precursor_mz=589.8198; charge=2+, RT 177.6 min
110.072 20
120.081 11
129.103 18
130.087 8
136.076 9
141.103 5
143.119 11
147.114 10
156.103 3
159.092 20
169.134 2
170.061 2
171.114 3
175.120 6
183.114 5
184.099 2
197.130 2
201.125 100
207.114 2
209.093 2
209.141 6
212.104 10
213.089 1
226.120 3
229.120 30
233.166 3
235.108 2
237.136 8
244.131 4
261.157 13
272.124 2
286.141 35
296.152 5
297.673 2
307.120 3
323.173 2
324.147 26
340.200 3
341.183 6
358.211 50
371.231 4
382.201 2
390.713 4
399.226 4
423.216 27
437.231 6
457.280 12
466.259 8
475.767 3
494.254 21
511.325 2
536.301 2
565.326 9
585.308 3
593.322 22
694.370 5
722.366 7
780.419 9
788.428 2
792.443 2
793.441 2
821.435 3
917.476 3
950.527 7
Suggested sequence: DLGIWHVPNK (prob. 0.99)
Theoretical neutral mass: 1177.6244 Da | Error: +0.6 ppm | Explained intensity: 82% | Backbone bonds with an ion: 8 of 9 | Order not shown by the fragments: D1-L2
Fragment ions:
- a2, 201.125
- y3, 358.211
- b3, 286.141
- b2, 229.120
- internal WHV, 423.216
- internal WH, 324.147
- internal GIWH, 494.254
- imm W, 159.092
- imm H, 110.072
- y1-H2O, 129.103
- y2, 261.157
- y4, 457.280
- internal LG-CO, 143.119
- y1, 147.114
- internal PN, 212.104
- y6, 780.419
- y1-NH3, 130.087
- internal HV, 237.136
- b6, 722.366
- y8, 950.527
- y3-NH3, 341.183
- internal HV-CO, 209.141
- internal IWH, 437.231
- internal WH-CO, 296.152
- a6, 694.370
- b4, 399.226
- y2-NH3, 244.131
- a4, 371.231
- y6^2, 390.713
- y8^2, 475.767
- y3-H2O, 340.200
- b7, 821.435
- internal LG, 171.114
- b5, 585.308
- a7, 793.441
- internal IWHV, 536.301
- internal VP, 197.130
- y6-NH3^2, 382.201
- internal VP-CO, 169.134
- y5^2, 297.673

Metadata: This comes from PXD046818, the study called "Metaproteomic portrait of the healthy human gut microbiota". Sample details: organism: human gut metagenome; material: feces; clinical group: healthy. The proteins had been digested by trypsin. Run on orbitrap, fragmented with HCD.